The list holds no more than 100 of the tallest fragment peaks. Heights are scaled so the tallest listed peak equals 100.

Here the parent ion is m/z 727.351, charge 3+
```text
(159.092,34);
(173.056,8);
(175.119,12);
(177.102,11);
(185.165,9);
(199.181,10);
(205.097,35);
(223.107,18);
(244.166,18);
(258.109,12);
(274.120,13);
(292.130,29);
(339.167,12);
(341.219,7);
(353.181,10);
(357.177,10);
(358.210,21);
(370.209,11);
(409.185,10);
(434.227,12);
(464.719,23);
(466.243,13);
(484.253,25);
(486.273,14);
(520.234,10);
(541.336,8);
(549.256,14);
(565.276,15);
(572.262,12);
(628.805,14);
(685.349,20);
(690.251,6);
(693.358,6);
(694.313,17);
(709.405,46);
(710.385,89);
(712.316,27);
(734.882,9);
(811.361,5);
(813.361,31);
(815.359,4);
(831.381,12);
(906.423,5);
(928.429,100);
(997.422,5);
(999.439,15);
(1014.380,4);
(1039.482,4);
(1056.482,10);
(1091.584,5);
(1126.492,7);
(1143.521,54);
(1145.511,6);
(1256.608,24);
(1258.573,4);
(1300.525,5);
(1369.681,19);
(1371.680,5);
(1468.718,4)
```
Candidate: FGSYEQVLISQPHEFNER
Estimated confidence: 0.99
Also possible: none
Molecular formula: C98H142N26O31
Calculated monoisotopic mass: 2179.0334 Da
Species: Plasmodium falciparum
Stretches of unproven order: F1-G2, Y4-Q6, F15-E17
Marked peaks: 175.119 = y1, 177.102 = a2, 205.097 = b2, 258.109 = internal-EQ, 274.120 = b3-H2O, 292.130 = b3, 339.167 = internal-EQV-H2O, 341.219 = internal-QVL, 357.177 = internal-EQV, 464.719 = y7++, 520.234 = y8-NH3++, 565.276 = y4, 572.262 = y9++, 628.805 = y10++, 685.349 = y11++, 694.313 = y5, 734.882 = y12++, 811.361 = b7, 813.361 = y6-H2O, 831.381 = y6, 906.423 = b8-H2O, 928.429 = y7, 1056.482 = y8, 1126.492 = y9-NH3, 1143.521 = y9, 1256.608 = y10, 1369.681 = y11, 1468.718 = b13-H2O

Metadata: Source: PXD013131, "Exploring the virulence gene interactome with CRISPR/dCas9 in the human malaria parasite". Species of origin: Plasmodium falciparum 3D7. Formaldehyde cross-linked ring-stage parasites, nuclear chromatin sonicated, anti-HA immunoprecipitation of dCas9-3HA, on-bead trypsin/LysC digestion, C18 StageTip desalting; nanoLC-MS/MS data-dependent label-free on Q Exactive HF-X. The sample: strain: 3D7. Protease: trypsin. Spectra from Q Exactive HF-X, fragmentation method HCD.